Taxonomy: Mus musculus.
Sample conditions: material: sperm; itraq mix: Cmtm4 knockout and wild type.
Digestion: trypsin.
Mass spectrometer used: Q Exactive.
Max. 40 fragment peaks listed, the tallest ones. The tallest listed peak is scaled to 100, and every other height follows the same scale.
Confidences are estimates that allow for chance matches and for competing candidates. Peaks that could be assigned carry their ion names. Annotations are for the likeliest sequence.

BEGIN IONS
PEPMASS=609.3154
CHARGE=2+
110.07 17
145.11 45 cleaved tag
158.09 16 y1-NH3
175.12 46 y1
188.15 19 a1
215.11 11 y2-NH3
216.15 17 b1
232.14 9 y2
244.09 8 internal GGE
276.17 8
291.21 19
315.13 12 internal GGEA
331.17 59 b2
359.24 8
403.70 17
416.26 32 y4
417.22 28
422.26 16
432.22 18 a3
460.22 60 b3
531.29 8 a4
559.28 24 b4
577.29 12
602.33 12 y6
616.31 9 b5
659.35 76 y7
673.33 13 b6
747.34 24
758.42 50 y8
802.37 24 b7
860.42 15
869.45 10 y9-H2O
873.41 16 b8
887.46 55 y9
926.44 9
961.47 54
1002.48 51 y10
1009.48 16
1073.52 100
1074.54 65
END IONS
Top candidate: (+144.10)-ADEVGGEALGR
Assignment confidence: confident, 99%
Chemical formula: C47[13C]3H84N15[15N]O19 | Theoretical neutral mass: 1216.6170 Da | Explained intensity: 63% | Precursor neutral mass: 1216.616 Da | Specificity: one end was not made by the enzyme | Residues the ladder does not order: none